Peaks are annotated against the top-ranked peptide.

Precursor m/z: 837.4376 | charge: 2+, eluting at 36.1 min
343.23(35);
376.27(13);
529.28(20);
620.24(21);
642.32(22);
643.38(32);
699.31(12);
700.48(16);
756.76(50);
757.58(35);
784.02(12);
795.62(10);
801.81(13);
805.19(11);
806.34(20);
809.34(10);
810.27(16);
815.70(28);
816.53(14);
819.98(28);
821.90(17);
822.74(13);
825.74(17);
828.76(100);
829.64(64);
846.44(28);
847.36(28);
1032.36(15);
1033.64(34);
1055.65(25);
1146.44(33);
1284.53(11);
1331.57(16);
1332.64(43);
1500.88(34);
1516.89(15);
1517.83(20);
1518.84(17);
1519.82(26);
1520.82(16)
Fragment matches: y(6) at 620.24 | y(8) +PE at 846.44 | y(10) +GE at 1032.36 | y(12) +WL at 1331.57 | b(1) +[+229.1629]-L at 343.23 | b(2) +W at 529.28 | b(3) +L at 642.32 | b(4) +G at 699.31 | precursor-H2O++ at 828.76
Ranked matches:
1. [+229.1629]-LWLGEPEGTATDR (99%)
PTMs: a TMT 6/10/11-plex tag on the N-terminus | Formula: C71[13C]4H117N18[15N]O24 | Mass error: -1.0 ppm | Bond coverage: 6 of 12 | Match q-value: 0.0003 | Taxon: Homo sapiens | Stretches of unproven order: P6-E7, G8-R13

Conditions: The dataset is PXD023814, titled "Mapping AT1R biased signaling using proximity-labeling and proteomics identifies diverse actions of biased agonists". The sample comes from Homo sapiens. The sample: material: cells (streptavidin-enriched proximity-labeled proteins); genotype: doxycycline-inducible AT1R-APEX overexpression; extract: biotin-streptavidin enrichment; method: TMT multiplexed labeling, Orbitrap. The enzyme used for digestion was trypsin. These are CID spectra. Expect fragment mass errors of up to 0.5 m/z.